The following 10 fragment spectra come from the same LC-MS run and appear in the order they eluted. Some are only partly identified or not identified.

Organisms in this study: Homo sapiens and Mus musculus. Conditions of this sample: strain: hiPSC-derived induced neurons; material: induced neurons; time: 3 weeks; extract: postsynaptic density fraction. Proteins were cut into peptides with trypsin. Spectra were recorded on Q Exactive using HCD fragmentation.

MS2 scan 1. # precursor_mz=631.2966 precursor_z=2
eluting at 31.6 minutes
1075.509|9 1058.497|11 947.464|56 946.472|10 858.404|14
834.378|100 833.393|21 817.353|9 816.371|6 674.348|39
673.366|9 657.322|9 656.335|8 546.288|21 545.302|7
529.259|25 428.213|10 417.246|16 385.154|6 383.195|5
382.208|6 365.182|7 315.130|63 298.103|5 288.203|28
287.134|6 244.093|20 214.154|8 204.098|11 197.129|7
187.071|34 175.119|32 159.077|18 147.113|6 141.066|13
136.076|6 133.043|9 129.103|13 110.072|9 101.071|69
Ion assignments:
y1 +R 175.12
y2 +L 288.20
y3 +E 417.25
y4 +Q[Deamidated] 546.29
y5 +Q 674.35
y6 +C[Carbamidomethyl] 834.38
y7 +L 947.46
b2 +AD 187.07
b3 +Q 315.13
b4 +L 428.21
y4-NH3 529.26
y5-H2O 656.34
y5-NH3 657.32
y6-H2O 816.37
y6-NH3 817.35
y8-NH3 1058.50
b3-NH3 298.10
a2 159.08
a3 287.13
internal DQ 244.09
imm. Q 101.07
imm. C(cam) 133.04
Possible peptides:
1) ADQLC[Carbamidomethyl]QQ[Deamidated]ELR (85%)
2) ADQLC[Carbamidomethyl]Q[Deamidated]QELR (10%)
Too few site-determining ions to place the modification firmly.

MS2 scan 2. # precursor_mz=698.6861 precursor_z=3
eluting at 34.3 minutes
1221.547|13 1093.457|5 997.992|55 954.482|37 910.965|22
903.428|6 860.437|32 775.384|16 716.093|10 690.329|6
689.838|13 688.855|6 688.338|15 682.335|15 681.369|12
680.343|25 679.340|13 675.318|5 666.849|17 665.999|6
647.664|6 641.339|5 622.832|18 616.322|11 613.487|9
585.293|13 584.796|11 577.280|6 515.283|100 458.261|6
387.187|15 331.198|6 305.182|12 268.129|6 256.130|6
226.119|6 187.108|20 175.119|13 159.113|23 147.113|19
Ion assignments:
y1 +K 147.11
y3 +AS 305.18
y5 +EE[Methyl] 577.28
y9 1093.46
y10 +K 1221.55
y11++ +K 675.32
y13++ +SL 775.38
y15++ +GL 860.44
y16++ +T 910.97
y17++ +S 954.48
y18++ +S 997.99
b2 +VS 187.11
b3-H2O 256.13
a2 159.11
internal KEE 387.19
internal KKEE 515.28
Possible peptides:
1) VSSTGLSLKKEEEEEE[Methyl]ASK (35%)
2) VSSTGLSLKKEEEEE[Methyl]EASK (35%)
Too few site-determining ions to place the modification firmly.

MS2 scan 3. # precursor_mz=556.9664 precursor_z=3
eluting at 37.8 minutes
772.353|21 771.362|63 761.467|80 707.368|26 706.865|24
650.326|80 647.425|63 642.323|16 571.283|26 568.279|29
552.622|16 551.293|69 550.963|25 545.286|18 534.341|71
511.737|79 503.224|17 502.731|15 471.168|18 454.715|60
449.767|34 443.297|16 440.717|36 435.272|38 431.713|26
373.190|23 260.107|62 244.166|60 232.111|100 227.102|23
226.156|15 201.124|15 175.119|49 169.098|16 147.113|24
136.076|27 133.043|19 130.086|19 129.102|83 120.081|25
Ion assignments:
y1 +R 175.12
y3 +LF 435.27
y4 +V 534.34
y5 +L 647.43
y6 +N 761.47
y7++ +H 449.77
b4 571.28
b5 +A 642.32
b6 +E 771.36
b7++ +H 454.72
b8++ +N 511.74
b9++ +L 568.28
b8-H2O++ 502.73
b8-NH3++ 503.22
prec-H2O+++ 550.96
prec-NH3+++ 551.29
imm. F 120.08
Possible peptides:
1) [Acetyl]-KREDAEHNLVLFR (30%)

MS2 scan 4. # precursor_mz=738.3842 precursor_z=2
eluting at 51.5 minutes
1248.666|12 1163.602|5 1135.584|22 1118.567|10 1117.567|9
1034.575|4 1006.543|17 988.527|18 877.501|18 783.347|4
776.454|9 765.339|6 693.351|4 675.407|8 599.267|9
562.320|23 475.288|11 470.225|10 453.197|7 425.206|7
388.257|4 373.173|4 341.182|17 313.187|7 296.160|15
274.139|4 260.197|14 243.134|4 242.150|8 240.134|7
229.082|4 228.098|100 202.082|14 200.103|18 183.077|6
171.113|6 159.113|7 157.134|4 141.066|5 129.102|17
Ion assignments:
y2 +KI 260.20
y3 +Q 388.26
y4 +S 475.29
y5 +S 562.32
y6 +I 675.41
y7 +T 776.45
y8 +T 877.50
y9 +E 1006.54
y10 +E 1135.58
y11 +I 1248.67
b2 +[Delta:H(2)C(2)]-SN 228.10
b3 +I 341.18
b4 +E 470.23
b5 +E 599.27
y9-H2O 988.53
y10-H2O 1117.57
y10-NH3 1118.57
b4-NH3 453.20
b7-H2O 783.35
a2 200.10
a3 313.19
internal IE 243.13
Possible peptides:
1) [Delta:H(2)C(2)]-SNIEETTISSQKI (80%)

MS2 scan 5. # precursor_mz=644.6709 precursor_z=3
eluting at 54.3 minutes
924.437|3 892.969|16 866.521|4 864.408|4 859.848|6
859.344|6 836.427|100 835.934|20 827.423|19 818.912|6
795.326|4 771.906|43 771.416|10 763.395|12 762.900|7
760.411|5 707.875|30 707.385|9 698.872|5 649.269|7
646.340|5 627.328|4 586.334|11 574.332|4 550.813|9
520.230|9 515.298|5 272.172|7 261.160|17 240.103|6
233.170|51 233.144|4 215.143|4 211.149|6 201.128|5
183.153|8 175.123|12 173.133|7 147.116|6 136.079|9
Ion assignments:
y5 574.33
y9++ 515.30
y10++ +A 550.81
y11++ +A 586.33
y13++ +QN[Deamidated] 707.88
y14++ +Q 771.91
y15++ +E 836.43
y16++ +L 892.97
b2 +FL 261.16
y13-H2O++ 698.87
y14-H2O++ 762.90
y14-NH3++ 763.40
y15-H2O++ 827.42
Possible peptides:
1) FLEQQN[Deamidated]AALRGELSQAR (70%)
2) FLEQQ[Deamidated]NAALRGELSQAR (20%)
3) FLEQ[Deamidated]QNAALRGELSQAR (10%)
Too few site-determining ions to place the modification firmly.

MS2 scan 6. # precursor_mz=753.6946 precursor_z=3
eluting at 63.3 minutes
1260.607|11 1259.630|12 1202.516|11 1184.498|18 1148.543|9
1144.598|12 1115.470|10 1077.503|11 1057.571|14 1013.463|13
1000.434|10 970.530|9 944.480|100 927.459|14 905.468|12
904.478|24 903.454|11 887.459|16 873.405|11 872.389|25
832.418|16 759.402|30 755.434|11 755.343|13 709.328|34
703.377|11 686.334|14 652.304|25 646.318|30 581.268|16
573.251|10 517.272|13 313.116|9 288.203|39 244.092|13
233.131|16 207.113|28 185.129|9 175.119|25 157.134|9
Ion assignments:
y1 +R 175.12
y2 +L 288.20
y4 +ND 517.27
y5 +E 646.32
y6 +L 759.40
y7 +Q 887.46
y8 +G 944.48
y9 +I 1057.57
y10 +S 1144.60
y11 +D 1259.63
b5 581.27
b6 +A 652.30
b7 +G 709.33
b8 +Y 872.39
b10 +QD 1115.47
b11 +S 1202.52
y8-NH3 927.46
b11-H2O 1184.50
internal QD 244.09
Possible peptides:
1) H[Carbamidomethyl]SAEVAGYQDSIGQLENDLR (60%)
2) [Carbamidomethyl]-HSAEVAGYQDSIGQLENDLR (10%)
Too few site-determining ions to place the modification firmly.

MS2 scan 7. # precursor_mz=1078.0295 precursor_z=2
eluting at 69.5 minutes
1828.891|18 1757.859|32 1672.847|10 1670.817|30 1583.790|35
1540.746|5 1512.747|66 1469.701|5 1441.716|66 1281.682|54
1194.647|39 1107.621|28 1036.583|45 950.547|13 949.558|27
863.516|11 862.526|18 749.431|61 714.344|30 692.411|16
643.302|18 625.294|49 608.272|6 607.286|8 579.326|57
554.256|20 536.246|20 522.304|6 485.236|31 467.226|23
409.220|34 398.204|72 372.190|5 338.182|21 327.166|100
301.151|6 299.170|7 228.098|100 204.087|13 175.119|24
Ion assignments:
y1 +R 175.12
y2 +Y 338.18
y3 +A 409.22
y4 +L 522.30
y5 +G 579.33
y6 +L 692.41
y7 +G 749.43
y9 +SL 949.56
y10 +S 1036.58
y11 +A 1107.62
y12 +S 1194.65
y13 +S 1281.68
y14 +C[Carbamidomethyl] 1441.72
y15 +A 1512.75
y16 +A 1583.79
y17 +S 1670.82
y18 +S 1757.86
y19 +A 1828.89
b2 +[Delta:H(2)C(2)]-SN 228.10
b3 +V 327.17
b4 +A 398.20
b5 +S 485.24
b7 +SA 643.30
b8 +A 714.34
b5-H2O 467.23
b6-H2O 554.26
b7-H2O 625.29
a3 299.17
internal NVAS 372.19
Possible peptides:
1) [Delta:H(2)C(2)]-SNVASSAAC[Carbamidomethyl]SSASSLGLGLAYR (85%)

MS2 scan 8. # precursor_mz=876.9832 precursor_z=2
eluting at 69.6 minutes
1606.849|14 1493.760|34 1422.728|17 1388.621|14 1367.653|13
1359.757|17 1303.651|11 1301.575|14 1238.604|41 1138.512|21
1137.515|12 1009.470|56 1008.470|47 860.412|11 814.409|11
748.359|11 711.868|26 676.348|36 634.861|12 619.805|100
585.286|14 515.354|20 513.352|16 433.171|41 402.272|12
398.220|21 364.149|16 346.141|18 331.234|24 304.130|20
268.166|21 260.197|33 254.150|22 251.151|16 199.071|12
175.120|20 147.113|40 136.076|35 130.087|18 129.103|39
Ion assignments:
y1 +K 147.11
y2 +L 260.20
y3 +A 331.23
y4 +A 402.27
y5 +L 515.35
b2 +[Delta:H(2)C(2)]-VQ 254.15
b11 1238.60
b11++ 619.81
b12++ +L 676.35
b13 +A 1422.73
b13++ 711.87
b14 +A 1493.76
b15 +L 1606.85
y1-H2O 129.10
y1-NH3 130.09
Possible peptides:
1) [Delta:H(2)C(2)]-VQVERDGLAEDLAALK (35%)

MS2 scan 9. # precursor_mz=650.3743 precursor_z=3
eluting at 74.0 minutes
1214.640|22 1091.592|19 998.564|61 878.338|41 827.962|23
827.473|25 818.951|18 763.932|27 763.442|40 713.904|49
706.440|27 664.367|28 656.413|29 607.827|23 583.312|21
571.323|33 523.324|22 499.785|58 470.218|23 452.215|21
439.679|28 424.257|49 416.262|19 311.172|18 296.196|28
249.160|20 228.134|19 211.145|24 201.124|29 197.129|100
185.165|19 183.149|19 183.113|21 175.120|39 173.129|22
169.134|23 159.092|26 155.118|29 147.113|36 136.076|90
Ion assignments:
y1 +R 175.12
y3 +QI 416.26
y8 998.56
y8++ 499.79
y10 +TD 1214.64
y10++ 607.83
y11++ +I 664.37
y12++ +V 713.90
y13++ +V 763.44
y14++ +Q 827.47
b2 +[Delta:H(2)C(2)]-LG 197.13
b3 +V 296.20
b4 +Q 424.26
b5 +V 523.32
y14-NH3++ 818.95
a2 169.13
internal VQ 228.13
internal PEKLD 583.31
Possible peptides:
1) [Delta:H(2)C(2)]-LGVQVVITDPEKLDQIR (90%)

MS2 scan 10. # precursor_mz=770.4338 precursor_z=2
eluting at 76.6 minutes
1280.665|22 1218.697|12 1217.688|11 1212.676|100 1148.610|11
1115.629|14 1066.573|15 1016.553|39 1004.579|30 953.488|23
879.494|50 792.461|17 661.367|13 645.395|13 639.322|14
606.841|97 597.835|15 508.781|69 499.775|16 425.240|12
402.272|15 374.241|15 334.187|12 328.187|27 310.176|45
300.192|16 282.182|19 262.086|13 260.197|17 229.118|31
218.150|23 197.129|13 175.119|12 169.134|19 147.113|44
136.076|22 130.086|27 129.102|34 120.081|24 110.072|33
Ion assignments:
y1 +K 147.11
y2 +I 260.20
y3 +N 374.24
y6 +ASL 645.40
y7 +F 792.46
y8 +S 879.49
y9 +H 1016.55
y9++ 508.78
y10 +V 1115.63
y11 +P 1212.68
y11++ 606.84
b2 +[Formyl]-IS 229.12
b3 +V 328.19
b4 +P 425.24
b6 +VH 661.37
b12 1280.67
y1-H2O 129.10
y1-NH3 130.09
y9-H2O++ 499.78
y11-H2O++ 597.84
b3-H2O 310.18
b11-H2O 1148.61
a3 300.19
internal VP-CO 169.13
internal VP 197.13
internal PVH 334.19
internal PVHSFA 639.32
imm. H 110.07
imm. F 120.08
Possible peptides:
1) [Formyl]-ISVPVHSFASLNIK (55%)
2) IS[Formyl]VPVHSFASLNIK (30%)
Too few site-determining ions to place the modification firmly.